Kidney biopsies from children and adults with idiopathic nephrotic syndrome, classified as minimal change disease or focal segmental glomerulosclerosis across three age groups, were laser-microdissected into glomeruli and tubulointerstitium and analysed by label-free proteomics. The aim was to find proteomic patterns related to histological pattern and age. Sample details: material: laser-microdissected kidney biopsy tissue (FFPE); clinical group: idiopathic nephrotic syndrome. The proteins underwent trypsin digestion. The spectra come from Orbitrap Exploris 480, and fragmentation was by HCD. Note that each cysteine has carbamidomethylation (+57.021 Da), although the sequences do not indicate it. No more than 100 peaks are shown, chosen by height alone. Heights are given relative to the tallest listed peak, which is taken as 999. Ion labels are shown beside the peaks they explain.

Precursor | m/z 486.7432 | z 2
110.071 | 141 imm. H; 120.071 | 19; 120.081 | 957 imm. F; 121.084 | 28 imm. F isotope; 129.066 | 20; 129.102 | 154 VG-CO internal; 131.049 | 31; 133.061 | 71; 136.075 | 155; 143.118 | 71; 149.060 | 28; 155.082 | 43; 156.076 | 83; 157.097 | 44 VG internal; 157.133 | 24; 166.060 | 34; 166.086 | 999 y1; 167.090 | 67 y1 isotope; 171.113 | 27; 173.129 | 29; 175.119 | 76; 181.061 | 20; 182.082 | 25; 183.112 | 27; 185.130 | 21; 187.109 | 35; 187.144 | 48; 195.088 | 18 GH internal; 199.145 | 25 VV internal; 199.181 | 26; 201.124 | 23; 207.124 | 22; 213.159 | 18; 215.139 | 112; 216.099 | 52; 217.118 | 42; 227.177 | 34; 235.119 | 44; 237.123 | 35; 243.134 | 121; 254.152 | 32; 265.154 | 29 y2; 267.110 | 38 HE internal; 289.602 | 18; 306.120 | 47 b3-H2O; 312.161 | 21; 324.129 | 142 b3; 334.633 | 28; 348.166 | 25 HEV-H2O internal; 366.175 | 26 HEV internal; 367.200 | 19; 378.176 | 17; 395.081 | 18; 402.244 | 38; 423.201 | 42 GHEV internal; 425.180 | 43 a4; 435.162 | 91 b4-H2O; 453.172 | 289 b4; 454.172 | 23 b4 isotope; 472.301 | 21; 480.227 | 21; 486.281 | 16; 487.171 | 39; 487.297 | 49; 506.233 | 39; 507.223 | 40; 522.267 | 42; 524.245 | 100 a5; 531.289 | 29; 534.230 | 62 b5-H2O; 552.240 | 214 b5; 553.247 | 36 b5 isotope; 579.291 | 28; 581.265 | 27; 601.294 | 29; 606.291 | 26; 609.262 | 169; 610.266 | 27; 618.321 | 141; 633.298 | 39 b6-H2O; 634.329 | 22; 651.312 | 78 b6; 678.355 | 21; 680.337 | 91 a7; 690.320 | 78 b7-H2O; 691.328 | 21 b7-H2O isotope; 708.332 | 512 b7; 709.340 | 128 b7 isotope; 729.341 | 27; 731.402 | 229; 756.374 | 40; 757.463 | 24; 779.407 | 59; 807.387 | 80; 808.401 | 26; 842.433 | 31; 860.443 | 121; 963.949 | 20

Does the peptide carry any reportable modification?
Nope.

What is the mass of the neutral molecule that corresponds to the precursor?
971.472 Da, found by subtracting 1.00728 from the m/z and multiplying the difference by 2.

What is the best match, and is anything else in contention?
EGHEVVGVF
Estimated confidence: near certain
Competing matches: nothing close

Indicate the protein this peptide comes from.
Cytosolic 10-formyltetrahydrofolate dehydrogenase (ALDH1L1, O75891), residues 22 to 30.

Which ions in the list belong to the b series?
b3, b4, b5, b6 and b7.

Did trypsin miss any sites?
It has none.